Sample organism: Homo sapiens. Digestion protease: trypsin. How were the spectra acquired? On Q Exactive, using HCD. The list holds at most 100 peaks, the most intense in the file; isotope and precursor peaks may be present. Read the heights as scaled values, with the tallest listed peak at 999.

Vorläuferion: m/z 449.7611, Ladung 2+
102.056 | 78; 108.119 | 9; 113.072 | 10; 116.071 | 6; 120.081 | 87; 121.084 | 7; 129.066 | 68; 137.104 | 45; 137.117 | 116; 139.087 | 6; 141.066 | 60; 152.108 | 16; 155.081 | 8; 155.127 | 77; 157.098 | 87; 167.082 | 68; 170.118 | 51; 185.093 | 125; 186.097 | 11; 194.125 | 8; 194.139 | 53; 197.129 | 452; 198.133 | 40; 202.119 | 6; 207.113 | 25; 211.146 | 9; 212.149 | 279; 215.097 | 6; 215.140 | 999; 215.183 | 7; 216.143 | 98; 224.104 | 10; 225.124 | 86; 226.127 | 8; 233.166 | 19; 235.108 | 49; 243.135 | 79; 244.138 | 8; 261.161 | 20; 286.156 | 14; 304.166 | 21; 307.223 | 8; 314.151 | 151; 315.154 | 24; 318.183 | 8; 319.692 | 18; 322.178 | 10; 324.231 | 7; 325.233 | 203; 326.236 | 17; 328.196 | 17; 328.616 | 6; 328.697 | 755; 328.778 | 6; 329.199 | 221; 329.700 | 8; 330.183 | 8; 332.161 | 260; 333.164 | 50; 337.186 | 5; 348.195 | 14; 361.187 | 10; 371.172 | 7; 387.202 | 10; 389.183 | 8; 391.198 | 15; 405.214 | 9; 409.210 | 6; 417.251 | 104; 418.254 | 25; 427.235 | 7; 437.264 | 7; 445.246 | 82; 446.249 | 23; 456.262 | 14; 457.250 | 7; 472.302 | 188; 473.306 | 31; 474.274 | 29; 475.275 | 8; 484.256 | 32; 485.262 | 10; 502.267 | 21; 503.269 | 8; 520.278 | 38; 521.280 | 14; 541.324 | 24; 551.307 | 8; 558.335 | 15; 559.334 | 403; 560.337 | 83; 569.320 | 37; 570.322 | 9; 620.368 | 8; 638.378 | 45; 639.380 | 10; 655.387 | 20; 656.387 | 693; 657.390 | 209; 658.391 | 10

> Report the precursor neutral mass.
Applying (m/z − 1.00728) × 2 yields 897.508 Da.

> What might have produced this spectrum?
ELPSFLGK[+8.0142]
Confidence in the match: confident, 99%

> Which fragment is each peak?
102.056 a1, 120.081 imm(F), 121.084 imm(F) isotope, 137.117 y1-H2O, 155.127 y1, 157.098 internal PS-CO, 167.082 internal PS-H2O, 185.093 internal PS, 186.097 internal PS isotope, 194.139 y2-H2O, 207.113 internal SF-CO, 211.146 internal LP, 212.149 y2, 215.140 a2, 216.143 a2 isotope, 225.124 b2-H2O, 226.127 b2-H2O isotope, 233.166 internal FL-CO, 235.108 internal SF, 243.135 b2, 244.138 b2 isotope, 261.161 internal FL, 307.223 y3-H2O, 314.151 internal PSF-H2O, 315.154 internal PSF-H2O isotope, 318.183 internal FLG, 319.692 y6-H2O++, 322.178 b3-H2O, 325.233 y3, 326.236 y3 isotope, 328.697 y6++, 329.199 y6++ isotope, 329.700 y6++ 2nd isotope, 330.183 internal SFL-H2O, 332.161 internal PSF, 333.164 internal PSF isotope, 348.195 internal SFL, 405.214 internal SFLG, 409.210 b4-H2O, 445.246 internal LPSF, 446.249 internal LPSF isotope, 472.302 y4, 473.306 y4 isotope, 502.267 internal PSFLG, 503.269 internal PSFLG isotope, 541.324 y5-H2O, 559.334 y5, 560.337 y5 isotope, 638.378 y6-H2O, 639.380 y6-H2O isotope, 656.387 y6, 657.390 y6 isotope, 658.391 y6 2nd isotope

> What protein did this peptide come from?
Protein S100-A4 (S100A4, P26447), residues 41 to 48.

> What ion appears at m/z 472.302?
m/z 472.302 is assigned as y4, that is, the last 4 residues (FLGK), charge 1+.

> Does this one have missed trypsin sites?
No missed cleavages.